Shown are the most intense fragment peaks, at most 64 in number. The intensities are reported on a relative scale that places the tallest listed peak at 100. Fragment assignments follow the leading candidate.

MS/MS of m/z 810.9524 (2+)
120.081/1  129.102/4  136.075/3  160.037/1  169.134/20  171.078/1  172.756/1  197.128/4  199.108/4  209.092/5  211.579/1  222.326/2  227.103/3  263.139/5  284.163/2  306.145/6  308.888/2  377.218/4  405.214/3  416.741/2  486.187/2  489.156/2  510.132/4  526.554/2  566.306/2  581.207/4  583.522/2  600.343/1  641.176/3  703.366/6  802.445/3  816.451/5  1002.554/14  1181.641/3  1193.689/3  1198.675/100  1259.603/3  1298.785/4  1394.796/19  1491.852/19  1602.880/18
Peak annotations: {"imm. F": 120.081, "int PV-CO": 169.134, "int PV": 197.128, "a2": 199.108, "b2-H2O": 209.092, "b2": 227.103, "y2": 263.139, "int PVS": 284.163, "b3-H2O": 306.145, "b4-H2O": 405.214, "y4": 566.306, "y5": 703.366, "y6": 816.451, "y8": 1002.554, "y10-NH3": 1181.641, "b11-H2O": 1193.689, "y10": 1198.675, "y12": 1394.796, "y13": 1491.852}
Candidate peptides:
1. EPPVPVSVLHRFPF - 99%
Mods: none | Precursor error: +4.8 ppm | Matched intensity: 76% | Backbone bonds with an ion: 8 of 13 | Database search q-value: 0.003 | From protein: Polyamine-transporting ATPase 13A2 (ATP13A2, Q9NQ11) | Organism: Homo sapiens | Neutral mass: 1619.890 Da

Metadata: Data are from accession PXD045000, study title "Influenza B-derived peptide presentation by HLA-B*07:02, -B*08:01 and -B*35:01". The sample was sourced from Homo sapiens. Experimental condition: strain: C1R.B*07:02; material: B-lymphoblastoid cells; genotype: transfected with HLA-B*07:02; treatment: uninfected; extract: HLA class I peptides immunopurified with W6/32 antibody; fraction: pool 8. These peptides were analyzed without prior protease digestion. Instrument = Q Exactive.